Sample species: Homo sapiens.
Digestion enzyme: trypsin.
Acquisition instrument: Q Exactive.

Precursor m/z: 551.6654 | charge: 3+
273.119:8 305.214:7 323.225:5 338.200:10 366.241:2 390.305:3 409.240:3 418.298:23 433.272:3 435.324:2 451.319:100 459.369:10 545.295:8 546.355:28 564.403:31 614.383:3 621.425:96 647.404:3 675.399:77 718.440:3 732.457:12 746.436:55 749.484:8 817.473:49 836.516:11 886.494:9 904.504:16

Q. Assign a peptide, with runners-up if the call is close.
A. [TMTpro]-IQEAASQGLK[TMTpro]
P(correct): 0.99

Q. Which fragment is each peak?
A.
273.119 int SQG
305.214 cleaved tag
390.305 a1
418.298 b1
451.319 y1
546.355 b2
564.403 y2
621.425 y3
647.404 a3
675.399 b3
718.440 a4
732.457 y4-NH3
746.436 b4
749.484 y4
817.473 b5
836.516 y5
886.494 b6-H2O
904.504 b6

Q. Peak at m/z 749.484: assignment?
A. The peak at m/z 749.484 comes from y4, that is, the last 4 residues (QGLK), charge 1+.

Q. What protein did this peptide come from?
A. Raftlin (RFTN1, Q14699), residues 148 to 157.